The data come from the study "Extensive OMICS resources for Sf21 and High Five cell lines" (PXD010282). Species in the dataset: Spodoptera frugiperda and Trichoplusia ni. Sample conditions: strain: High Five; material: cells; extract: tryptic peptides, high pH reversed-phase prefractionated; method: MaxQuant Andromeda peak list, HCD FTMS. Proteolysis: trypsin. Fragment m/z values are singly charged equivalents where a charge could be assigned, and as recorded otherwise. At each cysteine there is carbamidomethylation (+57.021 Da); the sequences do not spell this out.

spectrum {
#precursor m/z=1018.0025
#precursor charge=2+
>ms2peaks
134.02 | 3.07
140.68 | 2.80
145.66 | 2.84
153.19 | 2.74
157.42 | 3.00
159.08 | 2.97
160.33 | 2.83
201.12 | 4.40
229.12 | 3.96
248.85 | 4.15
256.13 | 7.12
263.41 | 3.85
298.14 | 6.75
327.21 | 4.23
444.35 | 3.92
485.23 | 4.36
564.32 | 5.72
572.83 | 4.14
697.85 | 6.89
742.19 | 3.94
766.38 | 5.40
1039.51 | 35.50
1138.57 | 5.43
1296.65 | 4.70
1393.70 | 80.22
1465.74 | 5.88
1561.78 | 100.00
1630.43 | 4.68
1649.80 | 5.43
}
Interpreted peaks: 564.32 [y4] | 766.38 [y6] | 1039.51 [y9] | 1138.57 [y10] | 1296.65 [y12] | 1393.70 [y13] | 1561.78 [y15] | 229.12 [b2] | 298.14 [b3-H2O] | 201.12 [a2] | 159.08 [int. SA] | 256.13 [int. ASP]
Interpretation: DISASPAPSAVSSVSDEFIR
Probability correct: 55%
Runners-up: EVSASPAPSAVSSVSDEFIR 35%
The fragments do not clearly separate these candidates.
Precursor neutral mass: 2033.990 Da